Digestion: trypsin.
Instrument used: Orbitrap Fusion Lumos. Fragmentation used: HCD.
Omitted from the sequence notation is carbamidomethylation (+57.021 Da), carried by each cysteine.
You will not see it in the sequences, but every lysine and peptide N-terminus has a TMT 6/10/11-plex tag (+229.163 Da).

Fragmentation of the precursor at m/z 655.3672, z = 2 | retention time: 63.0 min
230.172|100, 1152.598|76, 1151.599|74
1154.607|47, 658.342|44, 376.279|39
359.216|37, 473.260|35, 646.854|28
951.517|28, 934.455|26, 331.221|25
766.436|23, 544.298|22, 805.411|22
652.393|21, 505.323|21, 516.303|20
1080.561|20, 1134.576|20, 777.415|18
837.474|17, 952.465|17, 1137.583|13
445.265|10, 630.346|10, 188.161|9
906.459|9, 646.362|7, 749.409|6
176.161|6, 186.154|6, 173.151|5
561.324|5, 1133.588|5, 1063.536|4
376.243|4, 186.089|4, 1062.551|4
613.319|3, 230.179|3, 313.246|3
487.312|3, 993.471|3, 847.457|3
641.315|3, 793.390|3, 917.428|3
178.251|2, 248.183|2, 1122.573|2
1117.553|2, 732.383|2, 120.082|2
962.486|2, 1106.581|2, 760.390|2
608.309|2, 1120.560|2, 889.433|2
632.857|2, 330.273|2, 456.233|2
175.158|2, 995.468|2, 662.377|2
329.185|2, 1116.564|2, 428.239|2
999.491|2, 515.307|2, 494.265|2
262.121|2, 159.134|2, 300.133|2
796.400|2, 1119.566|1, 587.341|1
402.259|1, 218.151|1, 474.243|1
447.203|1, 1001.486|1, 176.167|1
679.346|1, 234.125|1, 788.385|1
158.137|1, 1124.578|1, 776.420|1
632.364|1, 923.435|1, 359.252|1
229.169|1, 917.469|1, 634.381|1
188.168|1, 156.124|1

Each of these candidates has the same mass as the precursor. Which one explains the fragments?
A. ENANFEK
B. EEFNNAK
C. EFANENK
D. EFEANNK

Select A (ENANFEK). Match counts for b and y ions: 12 for A, 4 for B, 4 for C and 4 for D.

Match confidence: firm
Labelled peaks: imm F at 120.082, internal NA at 186.089, cleaved tag at 230.172, internal NF-28 at 234.125, internal NF at 262.121, internal NAN at 300.133, a1 at 331.221, b1 at 359.216, y1-17 at 359.252, y1 at 376.279, a2 at 445.265, internal NANF at 447.203, b2-17 at 456.233, b2 at 473.260, y2-18 at 487.312, y2 at 505.323, a3 at 516.303, b3 at 544.298, a4 at 630.346, y3-18 at 634.381, b4-17 at 641.315, precursor-18(2+) at 646.362, precursor-17(2+) at 646.854, y3 at 652.393, b4 at 658.342, y4-17 at 749.409, y4 at 766.436, a5 at 777.415, b5-17 at 788.385, b5 at 805.411, y5 at 837.474, a6 at 906.459, b6-17 at 917.428, b6 at 934.455, y6 at 951.517